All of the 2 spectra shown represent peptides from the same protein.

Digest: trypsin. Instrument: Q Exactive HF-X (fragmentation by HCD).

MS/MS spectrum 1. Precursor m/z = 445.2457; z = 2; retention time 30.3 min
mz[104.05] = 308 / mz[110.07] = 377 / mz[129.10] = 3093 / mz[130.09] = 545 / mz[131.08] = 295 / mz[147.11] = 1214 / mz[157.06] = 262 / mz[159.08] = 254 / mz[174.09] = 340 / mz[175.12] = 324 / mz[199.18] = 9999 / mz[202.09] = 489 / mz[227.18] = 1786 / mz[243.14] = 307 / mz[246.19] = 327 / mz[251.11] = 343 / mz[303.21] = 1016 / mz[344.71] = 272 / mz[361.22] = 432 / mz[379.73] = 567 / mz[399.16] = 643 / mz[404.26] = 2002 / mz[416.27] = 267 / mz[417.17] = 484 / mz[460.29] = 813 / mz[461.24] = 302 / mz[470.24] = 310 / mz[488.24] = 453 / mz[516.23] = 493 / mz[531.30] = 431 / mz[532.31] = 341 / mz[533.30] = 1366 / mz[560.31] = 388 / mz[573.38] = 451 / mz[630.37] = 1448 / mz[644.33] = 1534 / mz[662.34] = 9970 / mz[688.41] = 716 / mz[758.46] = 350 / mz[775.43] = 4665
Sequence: NSDIVVSR, secure, 99%
Peak labels: y7 at 775.43, y4 at 460.29, y6 at 688.41, b2 at 202.09, y5 at 573.38, y3 at 361.22, a2 at 174.09, y1 at 175.12, y6^2 at 344.71
Another precursor seems to contribute: MKVDQLR (2+, m/z 445.26): y3 at 416.27, y4 at 531.30, y5 at 630.37, y6 at 758.46

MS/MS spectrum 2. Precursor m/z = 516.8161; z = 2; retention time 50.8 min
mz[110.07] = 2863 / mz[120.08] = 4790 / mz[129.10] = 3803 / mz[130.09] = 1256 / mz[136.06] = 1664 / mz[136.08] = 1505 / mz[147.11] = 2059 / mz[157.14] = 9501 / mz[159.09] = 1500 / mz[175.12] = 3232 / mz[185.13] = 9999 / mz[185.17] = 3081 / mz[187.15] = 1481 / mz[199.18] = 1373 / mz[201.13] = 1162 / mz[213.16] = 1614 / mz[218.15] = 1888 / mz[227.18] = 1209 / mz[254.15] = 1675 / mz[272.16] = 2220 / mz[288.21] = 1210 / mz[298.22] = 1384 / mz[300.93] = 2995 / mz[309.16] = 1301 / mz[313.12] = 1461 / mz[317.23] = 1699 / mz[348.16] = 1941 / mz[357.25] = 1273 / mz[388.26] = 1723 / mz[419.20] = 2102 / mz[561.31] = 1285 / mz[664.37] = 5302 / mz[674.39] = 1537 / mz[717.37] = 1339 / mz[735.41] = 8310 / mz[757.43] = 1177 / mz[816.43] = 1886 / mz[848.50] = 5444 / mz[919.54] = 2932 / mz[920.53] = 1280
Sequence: IAIAFEAVAK, secure, 99%
Peak labels: b2 at 185.13, a2 at 157.14, y7 at 735.41, y8 at 848.50, y6 at 664.37, imm(F) at 120.08, y1-18 at 129.10, y9 at 919.54, int AFEA at 419.20, y1 at 147.11, int AFE at 348.16, y2 at 218.15, y4 at 388.26, y3 at 317.23, b3 at 298.22, y1-17 at 130.09, y2-17 at 201.13

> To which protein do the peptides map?
UDP-N-acetylglucosamine--N-acetylmuramyl-(pentapeptide) pyrophosphoryl-undecaprenol N-acetylglucosamine transferase (murG, A0A1D2JR26, Brochothrix thermosphacta).

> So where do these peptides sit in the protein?
IAIAFEAVAK (141-150), NSDIVVSR (259-266).

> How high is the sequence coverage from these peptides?
In residues: 18 of 363, or 5%.